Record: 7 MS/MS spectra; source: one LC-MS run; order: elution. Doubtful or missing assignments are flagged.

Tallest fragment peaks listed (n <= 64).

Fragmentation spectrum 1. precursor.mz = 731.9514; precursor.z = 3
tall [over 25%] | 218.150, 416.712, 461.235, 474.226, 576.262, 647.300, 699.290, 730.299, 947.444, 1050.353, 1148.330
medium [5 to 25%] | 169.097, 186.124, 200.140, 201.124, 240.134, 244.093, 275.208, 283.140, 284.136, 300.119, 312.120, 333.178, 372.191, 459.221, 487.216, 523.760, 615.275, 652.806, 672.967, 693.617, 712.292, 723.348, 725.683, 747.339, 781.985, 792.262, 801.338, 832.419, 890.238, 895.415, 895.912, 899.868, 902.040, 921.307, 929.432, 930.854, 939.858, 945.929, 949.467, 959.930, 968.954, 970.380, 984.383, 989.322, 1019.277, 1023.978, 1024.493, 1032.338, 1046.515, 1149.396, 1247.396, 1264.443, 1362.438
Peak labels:
169.097: b2-NH3
186.124: b2
200.140: y2-H2O
201.124: y2-NH3
218.150: y2
244.093: internal ADG
333.178: y3
372.191: internal DGKA
416.712: y9++
459.221: b5
461.235: y5
474.226: y10++
523.760: y11++
576.262: y6
647.300: y7
652.806: y13++
699.290: precursor-H3PO4+++
792.262: b8-H3PO4
832.419: y9
890.238: b8
921.307: b9-H3PO4
929.432: y10-H2O
939.858: b19-H3PO4++
947.444: y10
984.383: y20-H3PO4++
1019.277: b9
1046.515: y11
1050.353: b10-H3PO4
1148.330: b10
1247.396: b11
1264.443: b12-H3PO4
1362.438: b12
Proposed sequence: KGTGDC[Methylthio]S[Phospho]DEEVDGKADGADAK (0.95)

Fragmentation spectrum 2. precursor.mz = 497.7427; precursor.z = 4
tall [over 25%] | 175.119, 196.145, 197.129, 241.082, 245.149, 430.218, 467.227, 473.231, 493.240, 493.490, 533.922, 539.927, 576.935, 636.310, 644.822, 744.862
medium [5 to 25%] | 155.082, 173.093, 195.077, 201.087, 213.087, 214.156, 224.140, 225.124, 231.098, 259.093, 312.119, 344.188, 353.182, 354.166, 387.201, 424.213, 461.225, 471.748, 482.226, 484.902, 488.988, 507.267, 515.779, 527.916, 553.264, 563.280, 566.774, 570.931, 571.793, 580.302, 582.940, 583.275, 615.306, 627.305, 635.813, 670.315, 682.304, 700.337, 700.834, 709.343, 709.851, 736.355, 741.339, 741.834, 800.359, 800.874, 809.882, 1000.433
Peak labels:
173.093: internal EA-CO
175.119: y1
201.087: internal EA
214.156: a2
224.140: b2-H2O
225.124: b2-NH3
231.098: internal EE-CO
241.082: internal EE-H2O
245.149: y4++
259.093: internal EE
344.188: y9+++
353.182: b3-H2O
354.166: b3-NH3
387.201: y10+++
430.218: y11+++
471.748: y8-NH3++
473.231: y12+++
482.226: b4-H2O
493.240: precursor-H2O++++
493.490: precursor-NH3++++
507.267: y9-NH3++
515.779: y9++
539.927: y14+++
553.264: b5-H2O
571.793: y10-NH3++
580.302: y10++
582.940: y15+++
583.275: y15+++ iso1
635.813: y11-H2O++
636.310: y11-NH3++
644.822: y11++
682.304: b6-H2O
700.337: y12-H2O++
700.834: y12-NH3++
709.343: y12++
709.851: y12++ iso1
736.355: y13-NH3++
744.862: y13++
800.874: y14-NH3++
Proposed sequence: QLEEAEEEAQRAN[Deamidated]ASRR (0.95)

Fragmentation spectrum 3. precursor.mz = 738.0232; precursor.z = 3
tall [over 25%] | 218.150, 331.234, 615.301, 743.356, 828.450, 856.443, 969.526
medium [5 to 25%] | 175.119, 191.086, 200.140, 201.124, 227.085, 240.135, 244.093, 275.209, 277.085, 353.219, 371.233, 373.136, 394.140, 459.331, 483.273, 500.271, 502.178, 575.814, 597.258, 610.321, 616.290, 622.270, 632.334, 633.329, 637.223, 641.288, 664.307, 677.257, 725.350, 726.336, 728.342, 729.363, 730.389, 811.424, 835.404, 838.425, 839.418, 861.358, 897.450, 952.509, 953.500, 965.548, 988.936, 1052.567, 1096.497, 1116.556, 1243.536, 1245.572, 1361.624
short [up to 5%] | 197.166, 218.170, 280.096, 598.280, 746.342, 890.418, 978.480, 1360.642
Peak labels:
200.140: y2-H2O
201.124: y2-NH3
218.150: y2
244.093: internal DQ
277.085: internal M[Oxidation]E
280.096: internal C[Trioxidation]K
331.234: y3
353.219: b3-H2O
371.233: b3
373.136: internal EDQ
394.140: internal NC[Trioxidation]K
459.331: y4
500.271: b4
502.178: internal EEDQ
598.280: b5-NH3
610.321: y5
615.301: b5
622.270: y10++
725.350: b6-H2O
726.336: b6-NH3
743.356: b6
828.450: a7
835.404: y7-NH3
838.425: b7-H2O
839.418: b7-NH3
856.443: b7
952.509: b8-NH3
969.526: b8
1052.567: b9-CH4SO
1096.497: y9
1116.556: b9
1243.536: y10
1360.642: b11
Proposed sequence: KLEEDQIIM[Oxidation]EDQNC[Trioxidation]KLAK (0.85)

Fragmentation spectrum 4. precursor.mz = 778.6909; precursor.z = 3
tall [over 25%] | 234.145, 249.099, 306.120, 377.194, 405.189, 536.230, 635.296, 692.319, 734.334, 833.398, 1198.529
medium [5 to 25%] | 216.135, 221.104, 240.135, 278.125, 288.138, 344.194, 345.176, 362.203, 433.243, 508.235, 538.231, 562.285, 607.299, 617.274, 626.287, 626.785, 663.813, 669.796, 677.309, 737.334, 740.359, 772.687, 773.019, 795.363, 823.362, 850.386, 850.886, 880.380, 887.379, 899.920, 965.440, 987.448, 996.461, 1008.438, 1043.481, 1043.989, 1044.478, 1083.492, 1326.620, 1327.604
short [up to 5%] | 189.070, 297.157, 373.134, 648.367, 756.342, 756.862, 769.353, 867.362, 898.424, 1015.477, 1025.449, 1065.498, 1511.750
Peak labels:
189.070: internal GM
216.135: y2-H2O
221.104: a2
234.145: y2
249.099: b2
278.125: a3
288.138: internal GVM
306.120: b3
344.194: y3-H2O
345.176: y3-NH3
362.203: y3
373.134: internal GDEA
377.194: a4
405.189: b4
433.243: y4
508.235: a5
536.230: b5
562.285: y5
607.299: a6
617.274: b12-H2O++
626.287: b12++
626.785: b12++ iso1
635.296: b6
663.813: y12++
669.796: b13++
677.309: y6
692.319: b7
734.334: y7
772.687: precursor-H2O+++
773.019: precursor-NH3+++
795.363: a8
823.362: b8
833.398: y8
850.386: y16++
850.886: y16++ iso1
880.380: b9
899.920: y17++
965.440: y18++
996.461: y9
1008.438: b10
1043.481: y20++
1043.989: y20++ iso1
1065.498: y10-H2O
1083.492: y10
1198.529: y11
1326.620: y12
Proposed sequence: HQ[Ammonia-loss]GVMVGMGQKDSYVGDEAQSK (0.75)

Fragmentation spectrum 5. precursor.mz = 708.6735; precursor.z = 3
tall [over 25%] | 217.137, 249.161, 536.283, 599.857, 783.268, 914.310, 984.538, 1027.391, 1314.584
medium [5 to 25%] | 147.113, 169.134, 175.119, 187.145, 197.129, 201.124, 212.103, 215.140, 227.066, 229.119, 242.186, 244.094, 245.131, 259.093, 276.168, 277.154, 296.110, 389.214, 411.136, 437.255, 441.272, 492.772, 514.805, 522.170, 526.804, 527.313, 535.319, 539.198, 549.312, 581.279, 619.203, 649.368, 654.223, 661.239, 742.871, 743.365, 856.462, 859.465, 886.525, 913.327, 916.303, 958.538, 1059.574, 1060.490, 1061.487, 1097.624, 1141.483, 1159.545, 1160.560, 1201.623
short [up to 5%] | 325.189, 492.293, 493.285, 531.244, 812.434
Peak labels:
147.113: y1
242.186: b2
296.110: y2
411.136: y3
492.772: b8++
522.170: y4-NH3
539.198: y4
549.312: b9++
654.223: y5
783.268: y6
914.310: y7
984.538: b8
1027.391: y8
1097.624: b9
Proposed sequence: LKKLEEDQIIMEDQN[Deamidated]C[Methylthio]K (0.98)

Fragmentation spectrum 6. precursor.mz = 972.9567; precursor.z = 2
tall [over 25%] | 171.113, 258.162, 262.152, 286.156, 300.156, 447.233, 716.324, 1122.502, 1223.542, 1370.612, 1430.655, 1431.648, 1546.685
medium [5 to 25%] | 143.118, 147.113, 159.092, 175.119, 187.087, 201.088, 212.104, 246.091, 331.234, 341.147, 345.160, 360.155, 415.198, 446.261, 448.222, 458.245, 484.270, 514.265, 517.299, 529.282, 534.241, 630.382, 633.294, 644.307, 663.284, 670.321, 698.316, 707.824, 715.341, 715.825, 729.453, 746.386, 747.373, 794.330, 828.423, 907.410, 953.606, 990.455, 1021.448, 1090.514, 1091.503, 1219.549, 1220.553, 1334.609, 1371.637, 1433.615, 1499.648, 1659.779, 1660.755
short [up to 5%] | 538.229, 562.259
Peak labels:
159.092: imm. W
175.119: y1
258.162: a2
262.152: y2
286.156: b2
341.147: internal PNE
360.155: y3-NH3
415.198: internal WLD
448.222: y4
514.265: b4
562.259: y5
633.294: y6
707.824: y13-NH3++
716.324: y13++
746.386: y7
990.455: y9
1091.503: y10
1220.553: y11
1334.609: y12
1431.648: y13
1546.685: y14
1659.779: y15
Proposed sequence: VWLDPNETN[Deamidated]EIANAN[Deamidated]SR (0.80); alternatively VWLDPNETN[Deamidated]EIAN[Deamidated]ANSR (0.15)

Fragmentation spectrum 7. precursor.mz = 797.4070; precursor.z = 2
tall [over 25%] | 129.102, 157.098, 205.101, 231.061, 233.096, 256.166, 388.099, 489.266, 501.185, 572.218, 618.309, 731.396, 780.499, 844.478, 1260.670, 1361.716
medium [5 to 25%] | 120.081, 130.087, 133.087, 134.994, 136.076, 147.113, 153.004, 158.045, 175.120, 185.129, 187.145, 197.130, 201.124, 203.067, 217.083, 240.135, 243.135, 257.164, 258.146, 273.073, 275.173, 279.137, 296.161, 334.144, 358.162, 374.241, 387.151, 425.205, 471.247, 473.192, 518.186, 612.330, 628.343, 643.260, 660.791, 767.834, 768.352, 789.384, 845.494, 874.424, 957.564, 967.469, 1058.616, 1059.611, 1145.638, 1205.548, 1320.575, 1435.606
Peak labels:
129.102: y1-H2O
130.087: y1-NH3
147.113: y1
203.067: internal DS
205.101: a2
217.083: internal TD
233.096: b2
243.135: internal LE
258.146: y2-NH3
275.173: y2
334.144: b3
358.162: internal LED
374.241: y3
471.247: internal LLED
489.266: y4
518.186: b5-H2O
618.309: y5
731.396: y6
844.478: y7
957.564: y8
1058.616: y9
1059.611: y9 iso1
1145.638: y10
1260.670: y11
1361.716: y12
Proposed sequence: TMTDSTILLEDVQK (0.99)

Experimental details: The sample originates from Mus musculus. Biotinylated lnc-GD2H RNA pulldown from C2C12 protein extract with streptavidin magnetic beads; SDS-PAGE, Coomassie-stained differential band excised, in-gel digestion; LC-MS/MS on Q Exactive; UniProt search. Experimental condition: strain: C2C12; material: myoblast cell protein extract; treatment: biotinylated lnc-GD2H RNA pulldown; extract: streptavidin RNA pulldown, excised gel band. Proteins were cut into peptides with trypsin. Spectra from Q Exactive.